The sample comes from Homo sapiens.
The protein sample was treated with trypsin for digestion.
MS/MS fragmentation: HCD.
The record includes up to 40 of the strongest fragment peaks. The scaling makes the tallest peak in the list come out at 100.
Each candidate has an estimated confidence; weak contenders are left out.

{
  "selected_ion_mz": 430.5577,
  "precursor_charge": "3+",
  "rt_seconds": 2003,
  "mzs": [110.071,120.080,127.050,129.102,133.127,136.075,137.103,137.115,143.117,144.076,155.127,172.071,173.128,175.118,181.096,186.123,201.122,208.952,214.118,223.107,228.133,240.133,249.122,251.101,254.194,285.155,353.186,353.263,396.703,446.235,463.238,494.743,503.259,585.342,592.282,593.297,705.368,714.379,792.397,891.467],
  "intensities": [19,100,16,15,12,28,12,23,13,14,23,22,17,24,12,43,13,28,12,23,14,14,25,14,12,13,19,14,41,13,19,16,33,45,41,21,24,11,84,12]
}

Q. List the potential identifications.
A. NGLNVSIEC(+57.02)KR, very high

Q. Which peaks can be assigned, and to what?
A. a2 144.076; b2 172.071; y1 175.118; b3 285.155; y5++ 353.186; y6++ 396.703; y7++ 446.235; y3 463.238; y8-NH3++ 494.743; y8++ 503.259; y4 592.282; y5 705.368; y6 792.397; y7 891.467

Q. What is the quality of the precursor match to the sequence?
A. The calculated value is m/z 430.5592, and the resulting error is -3.5 ppm.

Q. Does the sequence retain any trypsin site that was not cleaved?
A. Missed cleavage count: 1; located after K10.

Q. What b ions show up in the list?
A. b2 and b3.

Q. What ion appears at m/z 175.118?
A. What appears at m/z 175.118 is y1, namely the last residue (R), charge 1+.